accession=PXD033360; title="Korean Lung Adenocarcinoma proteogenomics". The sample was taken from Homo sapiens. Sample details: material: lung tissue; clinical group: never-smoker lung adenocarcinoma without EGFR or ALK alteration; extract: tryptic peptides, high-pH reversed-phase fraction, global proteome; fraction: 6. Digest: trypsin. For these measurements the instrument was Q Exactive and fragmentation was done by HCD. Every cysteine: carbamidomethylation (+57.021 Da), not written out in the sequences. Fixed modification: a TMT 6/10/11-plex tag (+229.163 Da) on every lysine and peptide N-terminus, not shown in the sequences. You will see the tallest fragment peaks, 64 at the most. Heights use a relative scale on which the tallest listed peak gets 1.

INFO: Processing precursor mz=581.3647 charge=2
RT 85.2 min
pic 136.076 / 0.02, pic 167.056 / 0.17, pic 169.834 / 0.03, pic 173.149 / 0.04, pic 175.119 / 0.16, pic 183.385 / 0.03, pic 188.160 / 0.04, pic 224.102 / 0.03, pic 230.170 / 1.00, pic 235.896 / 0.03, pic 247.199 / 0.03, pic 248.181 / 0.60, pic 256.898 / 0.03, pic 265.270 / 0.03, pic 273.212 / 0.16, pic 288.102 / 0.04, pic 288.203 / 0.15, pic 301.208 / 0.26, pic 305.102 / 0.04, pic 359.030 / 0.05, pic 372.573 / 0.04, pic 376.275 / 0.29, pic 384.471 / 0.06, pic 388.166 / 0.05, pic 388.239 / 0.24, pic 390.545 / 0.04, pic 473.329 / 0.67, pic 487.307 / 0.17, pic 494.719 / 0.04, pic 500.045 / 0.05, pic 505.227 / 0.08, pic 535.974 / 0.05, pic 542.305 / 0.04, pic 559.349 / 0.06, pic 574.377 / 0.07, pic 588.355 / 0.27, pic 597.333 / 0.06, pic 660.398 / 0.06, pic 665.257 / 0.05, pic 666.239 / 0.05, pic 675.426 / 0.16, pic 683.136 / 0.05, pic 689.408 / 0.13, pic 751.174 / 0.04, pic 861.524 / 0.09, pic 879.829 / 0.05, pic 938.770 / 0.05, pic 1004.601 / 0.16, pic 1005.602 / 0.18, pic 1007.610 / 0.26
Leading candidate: ASVTTPK
Chance of being right: 0.99
Alternatives: none found
Modifications: only the fixed ones
Formula: C46[13C]8H94N10[15N]2O15
Calculated monoisotopic mass: 1160.7171 Da
Measured neutral mass: 1160.715 Da
Order not fixed by the main ion series: none
Peak identities:
| m/z | ion |
|---|---|
| 230.170 | whole tag |
| 273.212 | a1 |
| 301.208 | b1 |
| 376.275 | y1 |
| 388.239 | b2 |
| 473.329 | y2 |
| 487.307 | b3 |
| 574.377 | y3 |
| 588.355 | b4 |
| 675.426 | y4 |
| 689.408 | b5 |
| 861.524 | y6 |